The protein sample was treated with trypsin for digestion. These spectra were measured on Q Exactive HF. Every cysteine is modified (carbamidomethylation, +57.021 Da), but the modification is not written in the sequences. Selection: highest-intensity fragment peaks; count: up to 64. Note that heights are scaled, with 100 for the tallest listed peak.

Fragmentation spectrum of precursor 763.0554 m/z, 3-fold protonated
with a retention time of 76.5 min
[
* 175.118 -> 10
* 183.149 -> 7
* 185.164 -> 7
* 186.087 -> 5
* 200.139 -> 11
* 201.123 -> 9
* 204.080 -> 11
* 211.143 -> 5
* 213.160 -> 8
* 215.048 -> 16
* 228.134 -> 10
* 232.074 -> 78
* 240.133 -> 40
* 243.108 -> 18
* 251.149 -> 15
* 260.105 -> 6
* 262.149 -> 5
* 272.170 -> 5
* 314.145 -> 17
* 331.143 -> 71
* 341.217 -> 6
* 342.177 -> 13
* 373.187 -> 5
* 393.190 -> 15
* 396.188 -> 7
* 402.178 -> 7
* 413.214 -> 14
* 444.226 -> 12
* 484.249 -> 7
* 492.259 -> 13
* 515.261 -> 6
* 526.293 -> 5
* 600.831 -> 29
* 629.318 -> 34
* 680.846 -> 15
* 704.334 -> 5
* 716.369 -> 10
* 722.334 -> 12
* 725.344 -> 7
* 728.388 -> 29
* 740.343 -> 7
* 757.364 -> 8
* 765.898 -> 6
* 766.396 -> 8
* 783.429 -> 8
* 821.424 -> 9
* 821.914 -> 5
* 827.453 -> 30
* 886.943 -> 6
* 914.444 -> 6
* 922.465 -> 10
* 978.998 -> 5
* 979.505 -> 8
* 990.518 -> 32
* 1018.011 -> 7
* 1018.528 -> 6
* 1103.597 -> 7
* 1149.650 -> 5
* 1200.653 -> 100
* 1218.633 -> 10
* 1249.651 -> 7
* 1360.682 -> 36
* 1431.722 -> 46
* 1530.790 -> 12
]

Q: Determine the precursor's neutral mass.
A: 2286.144 Da, the result of (m/z minus 1.00728) times 3.

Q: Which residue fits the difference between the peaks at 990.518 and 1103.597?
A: The gap amounts to 113.079; the matching residue is leucine or isoleucine (L/I) at residue mass 113.084.

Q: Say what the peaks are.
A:
175.12 y1 +R
262.15 y2 +S
393.19 y3 +M
492.26 y4 +V
728.39 y6 +VH
827.45 y7 +V
990.52 y8 +Y
1103.60 y9 +L
1200.65 y10 +P
600.83 y10^2
1360.68 y11 +C
680.85 y11^2
1431.72 y12 +A
716.37 y12^2
1530.79 y13 +V
765.90 y13^2
886.94 y15^2 +NQ
922.47 y16^2 +A
232.07 b2 +AC
331.14 b3 +V
444.23 b4 +I
515.26 b5 +A
757.36 b7 +NQ
740.34 b7-NH3
204.08 a2
183.15 internal-PL-CO
185.16 internal-VI-CO
186.09 internal-AN
200.14 internal-QV-CO
211.14 internal-PL
213.16 internal-VI
228.13 internal-QV
243.11 internal-NQ
260.11 internal-CV
314.15 internal-ANQ
342.18 internal-NQV
373.19 internal-CVI
413.21 internal-ANQV
766.40 y13^2 M+1

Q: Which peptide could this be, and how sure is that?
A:
1. ACVIANQVACPLYVVHVMSR	99%

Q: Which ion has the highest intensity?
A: You are looking at y10 at m/z 1200.653, which corresponds to the last 10 residues (PLYVVHVMSR), charge 1+.

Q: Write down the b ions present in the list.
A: b2, b3, b4, b5 and b7.